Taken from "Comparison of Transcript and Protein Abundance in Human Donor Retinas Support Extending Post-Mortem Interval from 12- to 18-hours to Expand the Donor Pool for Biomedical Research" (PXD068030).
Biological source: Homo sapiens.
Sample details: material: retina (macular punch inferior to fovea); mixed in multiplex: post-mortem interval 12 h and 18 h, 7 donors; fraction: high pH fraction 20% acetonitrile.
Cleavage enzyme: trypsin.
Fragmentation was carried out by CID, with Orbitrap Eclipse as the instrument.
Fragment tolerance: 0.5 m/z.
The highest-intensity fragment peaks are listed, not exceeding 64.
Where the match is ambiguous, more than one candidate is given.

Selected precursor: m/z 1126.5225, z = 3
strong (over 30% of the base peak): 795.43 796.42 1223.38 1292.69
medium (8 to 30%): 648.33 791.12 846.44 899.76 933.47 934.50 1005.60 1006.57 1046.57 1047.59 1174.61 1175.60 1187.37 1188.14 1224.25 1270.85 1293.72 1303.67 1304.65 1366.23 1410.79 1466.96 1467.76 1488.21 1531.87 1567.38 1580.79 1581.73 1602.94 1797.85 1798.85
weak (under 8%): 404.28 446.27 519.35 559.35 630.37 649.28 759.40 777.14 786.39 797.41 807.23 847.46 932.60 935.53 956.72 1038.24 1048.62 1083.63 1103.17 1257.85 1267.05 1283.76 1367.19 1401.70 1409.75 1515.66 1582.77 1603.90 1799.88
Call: [TMTpro]-VDEFPLC[Trioxidation]GHMVSDEYEQLSSEALEAAR (0.85) or something else (0.15)
Mods: a TMTpro tag on the N-terminus and trioxidation on C7 | Monoisotopic mass: 3376.5400 Da | Precursor mass error: +1.7 ppm | Matched intensity: 53% | Protein: Large ribosomal subunit protein uL16 (RPL10, P27635) | Organism: Homo sapiens | Precursor neutral mass: 3376.546 Da
Marked peaks:
| m/z | ion |
|---|---|
| 404.28 | b1 |
| 446.27 | y4 |
| 519.35 | b2 |
| 559.35 | y5 |
| 648.33 | b3 |
| 649.28 | b3 iso1 |
| 759.40 | y7 |
| 791.12 | b11++ |
| 795.43 | b4 |
| 796.42 | b4 iso1 |
| 846.44 | y8 |
| 847.46 | y8 iso1 |
| 899.76 | y16++ |
| 933.47 | y9 |
| 934.50 | y9 iso1 |
| 956.72 | b14++ |
| 1005.60 | b6 |
| 1006.57 | b6 iso1 |
| 1038.24 | b15++ |
| 1046.57 | y10 |
| 1174.61 | y11 |
| 1175.60 | y11 iso1 |
| 1187.37 | y21++ |
| 1223.38 | b18++ |
| 1267.05 | b19++ |
| 1303.67 | y12 |
| 1304.65 | y12 iso1 |
| 1466.96 | b23++ |
| 1580.79 | b11 |
| 1581.73 | b11 iso1 |
| 1797.85 | y16 |